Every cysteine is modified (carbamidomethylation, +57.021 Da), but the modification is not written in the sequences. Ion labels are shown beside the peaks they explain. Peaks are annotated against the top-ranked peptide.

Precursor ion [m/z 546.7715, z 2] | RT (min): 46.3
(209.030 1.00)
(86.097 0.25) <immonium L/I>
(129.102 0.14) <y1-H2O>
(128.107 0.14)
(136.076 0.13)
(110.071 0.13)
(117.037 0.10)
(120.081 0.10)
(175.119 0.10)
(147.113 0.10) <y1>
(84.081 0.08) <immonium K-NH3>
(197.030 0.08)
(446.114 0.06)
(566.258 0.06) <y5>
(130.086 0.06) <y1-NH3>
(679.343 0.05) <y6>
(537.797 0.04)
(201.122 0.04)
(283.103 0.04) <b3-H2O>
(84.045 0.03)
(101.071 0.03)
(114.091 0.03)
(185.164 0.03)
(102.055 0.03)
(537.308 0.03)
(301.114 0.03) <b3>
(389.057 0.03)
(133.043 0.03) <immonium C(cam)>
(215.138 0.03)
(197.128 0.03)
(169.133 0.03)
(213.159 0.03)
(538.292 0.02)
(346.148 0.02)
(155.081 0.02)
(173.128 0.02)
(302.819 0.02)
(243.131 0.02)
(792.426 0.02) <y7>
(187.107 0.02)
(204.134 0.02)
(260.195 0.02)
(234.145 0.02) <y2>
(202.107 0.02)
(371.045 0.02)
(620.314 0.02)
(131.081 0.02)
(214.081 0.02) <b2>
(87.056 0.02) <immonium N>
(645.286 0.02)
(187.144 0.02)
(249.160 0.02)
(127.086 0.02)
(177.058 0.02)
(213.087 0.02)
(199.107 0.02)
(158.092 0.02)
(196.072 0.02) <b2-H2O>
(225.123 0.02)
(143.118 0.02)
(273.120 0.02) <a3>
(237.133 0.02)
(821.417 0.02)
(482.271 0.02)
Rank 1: (+42.01)-NGSLICTASK
Match confidence: 70%

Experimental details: The biological source of the sample is Mus musculus. Recorded for this sample: strain: C57BL/6; material: jejunum enterocytes. Protease used: trypsin. How were the ions fragmented? By HCD.